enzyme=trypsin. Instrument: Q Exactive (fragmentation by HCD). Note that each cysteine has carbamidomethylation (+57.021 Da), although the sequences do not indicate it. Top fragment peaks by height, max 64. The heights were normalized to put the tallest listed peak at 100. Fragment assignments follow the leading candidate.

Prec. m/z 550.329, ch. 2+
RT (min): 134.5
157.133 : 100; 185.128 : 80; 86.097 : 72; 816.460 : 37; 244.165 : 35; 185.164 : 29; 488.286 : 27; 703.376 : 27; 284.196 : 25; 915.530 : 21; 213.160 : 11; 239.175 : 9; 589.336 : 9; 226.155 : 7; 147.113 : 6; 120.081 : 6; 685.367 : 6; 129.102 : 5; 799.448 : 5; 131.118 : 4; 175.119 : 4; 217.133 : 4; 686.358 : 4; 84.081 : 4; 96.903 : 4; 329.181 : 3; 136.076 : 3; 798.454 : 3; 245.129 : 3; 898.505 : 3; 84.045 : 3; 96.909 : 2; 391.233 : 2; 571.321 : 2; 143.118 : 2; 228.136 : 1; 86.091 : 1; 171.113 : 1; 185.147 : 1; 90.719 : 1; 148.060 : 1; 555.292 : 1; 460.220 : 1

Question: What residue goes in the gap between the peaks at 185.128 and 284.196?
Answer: Observed 99.068, residue mass 99.068, matched to valine (V).

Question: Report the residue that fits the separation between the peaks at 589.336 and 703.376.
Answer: Peak-to-peak difference 114.040; matches asparagine (N), residue mass 114.043.

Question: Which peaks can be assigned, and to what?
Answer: y1 = 147.11, y2 = 244.17, y3 = 391.23, y4 = 488.29, y5 = 589.34, y6 = 703.38, y7 = 816.46, y8 = 915.53, b2 = 185.13, b3 = 284.20, y1-H2O = 129.10, y2-H2O = 226.16, y5-H2O = 571.32, y6-H2O = 685.37, y7-H2O = 798.45, y8-NH3 = 898.51, a2 = 157.13, int LV-CO = 185.16, int LV = 213.16, int PF-CO = 217.13, int LN = 228.14, int PF = 245.13, int LNT = 329.18, int NTPF = 460.22, immonium K-NH3 = 84.08, immonium L/I = 86.10, immonium F = 120.08

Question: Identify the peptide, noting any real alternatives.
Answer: ALVLNTPFPK (0.99)

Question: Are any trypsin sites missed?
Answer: Missed cleavages: none.

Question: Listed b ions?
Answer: b2 and b3.